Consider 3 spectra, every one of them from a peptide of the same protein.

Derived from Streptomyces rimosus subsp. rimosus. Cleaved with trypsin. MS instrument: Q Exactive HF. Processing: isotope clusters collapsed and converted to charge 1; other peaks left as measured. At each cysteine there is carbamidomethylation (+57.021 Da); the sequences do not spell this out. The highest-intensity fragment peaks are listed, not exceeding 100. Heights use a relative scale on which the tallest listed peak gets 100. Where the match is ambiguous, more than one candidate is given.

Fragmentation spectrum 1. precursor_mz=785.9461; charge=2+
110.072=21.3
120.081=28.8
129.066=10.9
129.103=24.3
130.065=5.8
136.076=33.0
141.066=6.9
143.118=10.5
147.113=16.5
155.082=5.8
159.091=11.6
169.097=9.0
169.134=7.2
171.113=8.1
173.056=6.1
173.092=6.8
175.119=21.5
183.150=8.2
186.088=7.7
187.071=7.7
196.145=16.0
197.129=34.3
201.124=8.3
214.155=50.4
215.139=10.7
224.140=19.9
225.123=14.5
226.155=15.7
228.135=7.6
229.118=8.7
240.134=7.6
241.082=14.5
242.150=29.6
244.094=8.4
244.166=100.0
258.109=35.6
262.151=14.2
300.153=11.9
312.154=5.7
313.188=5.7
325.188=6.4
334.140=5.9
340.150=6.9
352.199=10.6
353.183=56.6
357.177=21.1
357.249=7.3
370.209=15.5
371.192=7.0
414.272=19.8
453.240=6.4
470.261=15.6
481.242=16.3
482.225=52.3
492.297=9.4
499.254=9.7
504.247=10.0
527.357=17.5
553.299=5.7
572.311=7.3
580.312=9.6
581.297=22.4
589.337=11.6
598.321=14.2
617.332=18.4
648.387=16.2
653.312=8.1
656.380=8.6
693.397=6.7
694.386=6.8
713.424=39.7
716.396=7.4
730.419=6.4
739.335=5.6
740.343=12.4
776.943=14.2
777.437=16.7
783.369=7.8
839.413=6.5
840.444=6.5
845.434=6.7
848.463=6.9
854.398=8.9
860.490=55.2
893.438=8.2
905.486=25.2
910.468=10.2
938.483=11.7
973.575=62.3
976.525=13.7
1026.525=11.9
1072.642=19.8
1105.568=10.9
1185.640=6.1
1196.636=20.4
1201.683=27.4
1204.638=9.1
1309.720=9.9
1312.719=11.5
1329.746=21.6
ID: QLQEVLFGELGLPK
Conf.: 99%
Interpreted peaks:
mz,ion
120.081,imm(F)
129.103,y1-H2O
143.118,int(LG-CO)
147.113,y1
171.113,int(LG)
187.071,int(GE)
201.124,int(EV-CO)
214.155,a2
224.140,b2-H2O
225.123,b2-NH3
226.155,y2-H2O
229.118,int(EV)
242.150,b2
244.166,y2
258.109,int(QE)
334.140,int(FGE)
352.199,b3-H2O
353.183,b3-NH3
357.177,int(QEV)
357.249,y3
370.209,b3
371.192,int(LQE)
414.272,y4
470.261,int(LQEV)
481.242,b4-H2O
482.225,b4-NH3
499.254,b4
527.357,y5
580.312,b5-H2O
581.297,b5-NH3
598.321,b5
693.397,b6-H2O
713.424,y7
776.943,p-H2O++
777.437,p-NH3++
860.490,y8
973.575,y9
1026.525,b9-H2O
1072.642,y10
1196.636,b11-H2O
1201.683,y11
1309.720,b12-H2O
1312.719,y12-NH3
1329.746,y12

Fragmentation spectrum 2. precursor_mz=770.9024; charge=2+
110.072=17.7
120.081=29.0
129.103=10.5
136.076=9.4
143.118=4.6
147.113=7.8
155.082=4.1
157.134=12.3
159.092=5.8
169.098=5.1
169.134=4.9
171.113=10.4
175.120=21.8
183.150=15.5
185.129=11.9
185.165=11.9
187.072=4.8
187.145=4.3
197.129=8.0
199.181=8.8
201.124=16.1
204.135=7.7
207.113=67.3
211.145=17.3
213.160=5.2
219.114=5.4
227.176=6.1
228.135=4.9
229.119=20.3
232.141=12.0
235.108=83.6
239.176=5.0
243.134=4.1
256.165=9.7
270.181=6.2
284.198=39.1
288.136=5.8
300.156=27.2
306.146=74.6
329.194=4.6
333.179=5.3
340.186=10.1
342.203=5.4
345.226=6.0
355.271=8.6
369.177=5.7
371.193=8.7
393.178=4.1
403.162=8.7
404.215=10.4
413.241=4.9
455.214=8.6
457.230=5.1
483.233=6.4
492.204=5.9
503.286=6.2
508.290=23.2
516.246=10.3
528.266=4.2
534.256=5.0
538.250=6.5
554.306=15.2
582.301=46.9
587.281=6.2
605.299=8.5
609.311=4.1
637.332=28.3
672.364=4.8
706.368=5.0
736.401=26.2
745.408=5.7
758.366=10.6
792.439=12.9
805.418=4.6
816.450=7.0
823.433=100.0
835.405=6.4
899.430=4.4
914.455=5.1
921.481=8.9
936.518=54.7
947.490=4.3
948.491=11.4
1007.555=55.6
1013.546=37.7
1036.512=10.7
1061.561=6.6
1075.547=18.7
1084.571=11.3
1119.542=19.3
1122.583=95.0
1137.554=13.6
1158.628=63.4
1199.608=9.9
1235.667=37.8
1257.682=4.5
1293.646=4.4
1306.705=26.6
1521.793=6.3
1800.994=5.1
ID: SFALDALSVEYLGR
Conf.: 99%
Interpreted peaks:
mz,ion
120.081,imm(F)
136.076,imm(Y)
143.118,int(LG-CO)
157.134,int(AL-CO)
171.113,int(LG)
175.120,y1
185.129,int(AL)
187.072,int(DA)
201.124,int(LS)
207.113,a2
219.114,int(FA)
229.119,int(LD)
232.141,y2
235.108,b2
288.136,b3-H2O
300.156,int(ALD)
306.146,b3
345.226,y3
371.193,int(ALDA)
413.241,int(LDAL)
508.290,y4
516.246,b5-H2O
534.256,b5
587.281,b6-H2O
605.299,b6
637.332,y5
736.401,y6
805.418,b8
823.433,y7
936.518,y8
1007.555,y9
1122.583,y10
1235.667,y11
1306.705,y12

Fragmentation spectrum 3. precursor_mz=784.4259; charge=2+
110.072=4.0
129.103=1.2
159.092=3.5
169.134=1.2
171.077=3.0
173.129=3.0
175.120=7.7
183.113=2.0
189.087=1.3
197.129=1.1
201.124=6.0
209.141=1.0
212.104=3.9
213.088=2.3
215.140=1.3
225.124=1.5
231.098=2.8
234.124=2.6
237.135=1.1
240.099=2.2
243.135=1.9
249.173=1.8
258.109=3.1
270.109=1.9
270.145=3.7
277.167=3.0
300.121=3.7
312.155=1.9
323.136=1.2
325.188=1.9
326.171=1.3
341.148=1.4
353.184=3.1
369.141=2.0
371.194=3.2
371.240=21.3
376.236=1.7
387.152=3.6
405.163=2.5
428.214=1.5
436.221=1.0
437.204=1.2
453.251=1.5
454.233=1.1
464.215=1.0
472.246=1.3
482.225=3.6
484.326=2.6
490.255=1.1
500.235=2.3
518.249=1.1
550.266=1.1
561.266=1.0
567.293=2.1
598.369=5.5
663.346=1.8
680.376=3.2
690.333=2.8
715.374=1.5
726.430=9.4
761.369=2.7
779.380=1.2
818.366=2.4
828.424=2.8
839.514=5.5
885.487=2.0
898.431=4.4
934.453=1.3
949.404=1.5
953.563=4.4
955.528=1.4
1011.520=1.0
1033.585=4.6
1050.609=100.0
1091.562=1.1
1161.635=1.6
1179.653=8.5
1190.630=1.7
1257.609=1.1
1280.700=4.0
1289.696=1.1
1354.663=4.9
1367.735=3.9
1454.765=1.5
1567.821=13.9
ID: LSSTEPNLQNIPVR
Conf.: 99%
Interpreted peaks:
mz,ion
169.134,int(PV-CO)
171.077,int(ST-H2O)
173.129,a2
175.120,y1
183.113,b2-H2O
189.087,int(ST)
197.129,int(PV)
201.124,b2
212.104,int(PN)
213.088,int(TE-H2O)
231.098,int(TE)
270.145,b3-H2O
323.136,int(EPN-H2O)
325.188,int(PNL)
341.148,int(EPN)
371.194,b4-H2O
371.240,y3
405.163,int(SSTE)
453.251,int(PNLQ)
454.233,int(EPNL)
484.326,y4
490.255,a5
500.235,b5-H2O
518.249,b5
567.293,int(PNLQN)
598.369,y5
680.376,int(PNLQNI)
726.430,y6
839.514,y7
953.563,y8
1033.585,y9-NH3
1050.609,y9
1161.635,y10-H2O
1179.653,y10
1280.700,y11
1367.735,y12
1454.765,y13

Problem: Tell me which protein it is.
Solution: DNA polymerase I (polA2, A0ABY3Z8J2).

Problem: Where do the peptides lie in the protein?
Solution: SFALDALSVEYLGR (444-457), QLQEVLFGELGLPK (568-581), LSSTEPNLQNIPVR (651-664).

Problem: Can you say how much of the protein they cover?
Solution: The protein has 912 residues and they cover 42 of them (5%).